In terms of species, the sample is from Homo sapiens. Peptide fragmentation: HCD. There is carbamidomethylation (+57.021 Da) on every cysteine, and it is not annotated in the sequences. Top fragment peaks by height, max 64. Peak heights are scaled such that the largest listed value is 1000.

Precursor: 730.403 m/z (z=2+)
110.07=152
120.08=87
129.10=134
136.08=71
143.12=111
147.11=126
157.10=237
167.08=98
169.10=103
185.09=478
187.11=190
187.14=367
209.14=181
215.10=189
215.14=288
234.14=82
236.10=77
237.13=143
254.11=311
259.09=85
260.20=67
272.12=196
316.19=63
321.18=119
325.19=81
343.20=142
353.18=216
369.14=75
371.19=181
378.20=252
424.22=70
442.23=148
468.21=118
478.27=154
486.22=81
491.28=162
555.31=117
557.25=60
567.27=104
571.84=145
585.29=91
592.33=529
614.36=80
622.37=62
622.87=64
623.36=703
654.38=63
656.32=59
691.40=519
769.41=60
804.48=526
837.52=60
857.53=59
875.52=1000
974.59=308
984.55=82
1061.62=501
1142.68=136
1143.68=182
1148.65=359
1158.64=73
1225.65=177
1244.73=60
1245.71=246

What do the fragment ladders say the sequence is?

At charge 2+, a precursor m/z of 730.403 gives a neutral mass of 1458.791 Da.

y series, reading in from the C-terminus, initial value water plus a proton (19.018):
y1 147.11: +128.09 = K
y2 234.14: +87.03 = S
y3 321.18: +87.04 = S
y4 378.20: +57.02 = G
y5 491.28: +113.08 = L/I
y6 592.33: +101.05 = T
y7 691.40: +99.07 = V
y8 804.48: +113.08 = L/I
y9 875.52: +71.04 = A
y10 974.59: +99.07 = V
y11 1061.62: +87.03 = S
y12 1148.65: +87.03 = S
y13 1245.71: +97.06 = P
Step from the final y ion to the whole peptide (MH+): 214.09 = a gap (could be D + V, in either order)

The b series is read from the N-terminus and starts from a proton (1.007):
b2 215.10: +214.09 = a gap (could be D + V, in either order)
b(n) 486.22: +271.12 = a gap (could be D + R, in either order)
b(n) 585.29: +99.07 = V
b(n) 656.32: +71.03 = A
b(n) 769.41: +113.09 = L/I

Partial sequence: [214.09 Da]PSSVALVTLGSSK. L stands for leucine or isoleucine, which have the same mass.

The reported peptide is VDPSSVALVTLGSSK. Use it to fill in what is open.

VD accounts for the 214.09 gap (calc. 214.095).
Whole peptide: calculated 1458.793 Da, measured 1458.791.

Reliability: 99%
Annotation:
129.10,y1-H2O
147.11,y1
157.10,internal PS-CO
167.08,internal PS-H2O
185.09,internal PS
187.11,a2
187.14,internal TL-CO
215.10,b2
215.14,internal TL
234.14,y2
254.11,internal PSS-H2O
272.12,internal PSS
321.18,y3
371.19,internal PSSV
378.20,y4
442.23,internal PSSVA
468.21,b5-H2O
486.22,b5
491.28,y5
555.31,internal PSSVAL
567.27,b6-H2O
585.29,b6
592.33,y6
614.36,y13-H2O²⁺
623.36,y13²⁺
656.32,b7
691.40,y7
769.41,b8
804.48,y8
875.52,y9
974.59,y10
1061.62,y11
1148.65,y12
1245.71,y13